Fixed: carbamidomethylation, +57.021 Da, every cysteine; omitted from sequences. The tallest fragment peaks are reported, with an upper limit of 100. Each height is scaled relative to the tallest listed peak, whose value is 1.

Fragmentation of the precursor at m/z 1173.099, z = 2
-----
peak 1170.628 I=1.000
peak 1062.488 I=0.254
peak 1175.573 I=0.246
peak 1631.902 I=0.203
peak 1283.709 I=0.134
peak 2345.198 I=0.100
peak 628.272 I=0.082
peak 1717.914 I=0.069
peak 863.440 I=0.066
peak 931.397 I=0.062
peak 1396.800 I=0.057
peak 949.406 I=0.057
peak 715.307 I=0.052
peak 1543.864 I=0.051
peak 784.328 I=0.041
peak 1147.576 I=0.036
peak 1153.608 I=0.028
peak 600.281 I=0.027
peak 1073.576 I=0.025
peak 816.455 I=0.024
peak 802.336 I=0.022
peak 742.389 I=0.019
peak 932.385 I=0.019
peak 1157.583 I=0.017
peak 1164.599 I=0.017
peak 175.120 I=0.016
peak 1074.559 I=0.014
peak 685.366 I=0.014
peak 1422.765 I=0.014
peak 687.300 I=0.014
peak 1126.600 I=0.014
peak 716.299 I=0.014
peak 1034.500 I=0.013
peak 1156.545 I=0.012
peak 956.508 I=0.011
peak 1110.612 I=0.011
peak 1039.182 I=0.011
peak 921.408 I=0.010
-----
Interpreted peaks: 175.120 -> y1, 863.440 -> y7, 1073.576 -> y9, 1170.628 -> y10, 1283.709 -> y11, 1396.800 -> y12, 1543.864 -> y13, 1717.914 -> y15, 956.508 -> y17++, 628.272 -> b5, 715.307 -> b6, 802.336 -> b7, 949.406 -> b8, 1062.488 -> b9, 1175.573 -> b10, 1153.608 -> y10-NH3, 784.328 -> b7-H2O, 931.397 -> b8-H2O, 600.281 -> a5, 921.408 -> a8, 1034.500 -> a9, 1147.576 -> a10, 1164.599 -> precursor-NH3++, 2345.198 -> precursor
Proposed peptide: [+27.9949]-EYLGHSSFLLPPLPNTQFTR
Certainty: 85%
Chemical formula: C109H161N27O31
Matched intensity: 86%
Bonds covered: 10 of 19
Taxon: Pseudomonas aeruginosa
Neutral mass: 2344.183 Da

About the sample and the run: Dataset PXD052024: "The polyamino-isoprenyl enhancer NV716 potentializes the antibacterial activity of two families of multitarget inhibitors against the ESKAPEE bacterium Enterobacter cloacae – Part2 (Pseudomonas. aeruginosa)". This sample is of Pseudomonas aeruginosa BWHPSA046 origin. Experimental condition: strain: PAO1; material: total cell lysate; extract: streptavidin enrichment of desthiobiotin-clicked proteins. Peptides were generated by digestion with trypsin. Measurements were performed with Q Exactive Plus as the instrument. The peak lists were processed by MaxQuant, which moves fragments of known charge to their 1+ m/z.